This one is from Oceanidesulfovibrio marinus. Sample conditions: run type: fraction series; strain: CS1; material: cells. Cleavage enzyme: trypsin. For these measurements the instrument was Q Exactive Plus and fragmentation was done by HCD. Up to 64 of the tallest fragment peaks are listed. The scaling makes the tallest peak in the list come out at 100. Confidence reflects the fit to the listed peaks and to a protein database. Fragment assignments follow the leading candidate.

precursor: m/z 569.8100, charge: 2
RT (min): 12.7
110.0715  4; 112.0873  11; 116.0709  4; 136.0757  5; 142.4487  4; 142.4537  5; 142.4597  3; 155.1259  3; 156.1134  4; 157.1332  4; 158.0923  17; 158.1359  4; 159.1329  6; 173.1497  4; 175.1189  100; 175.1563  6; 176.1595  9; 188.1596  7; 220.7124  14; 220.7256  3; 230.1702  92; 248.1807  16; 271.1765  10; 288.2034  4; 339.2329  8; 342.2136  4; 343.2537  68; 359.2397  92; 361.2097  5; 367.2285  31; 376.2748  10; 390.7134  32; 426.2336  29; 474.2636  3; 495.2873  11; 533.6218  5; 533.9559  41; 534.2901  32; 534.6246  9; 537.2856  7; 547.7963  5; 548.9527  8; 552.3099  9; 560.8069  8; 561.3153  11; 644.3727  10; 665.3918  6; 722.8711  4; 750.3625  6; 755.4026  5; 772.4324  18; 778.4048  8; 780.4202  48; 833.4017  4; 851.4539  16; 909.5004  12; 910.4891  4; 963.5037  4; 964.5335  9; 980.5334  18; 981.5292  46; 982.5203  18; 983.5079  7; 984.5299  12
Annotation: 175.1189 (y1), 288.2034 (y2), 778.4048 (y7), 361.2097 (b1), 750.3625 (b5), 158.0923 (y1-NH3), 271.1765 (y2-NH3), 833.4017 (b6-H2O), 560.8069 (precursor-H2O 2+), 112.0873 (Imm-R-NH3), 230.1702 (intact tag)
Call: (tmt)-MSSSQTIR (very high)
Mods: a TMT 6/10/11-plex tag on the N-terminus | Elemental formula: C43[13C]4H84N13[15N]O16S | Monoisotopic mass: 1137.6015 Da | Mass error: +3.5 ppm | Backbone bonds with an ion: 4 of 7 | Measured neutral mass: 1137.605 Da | Order taken from the database: S2-Q5
Probable second peptide in the scan: (tmt)-HQGIDAIR, 2+, precursor 569.83. Ions: 359.2397 (y3), 474.2636 (y4), 495.2873 (b2), 552.3099 (b3), 644.3727 (y6), 665.3918 (b4), 772.4324 (y7), 780.4202 (b5), 851.4539 (b6)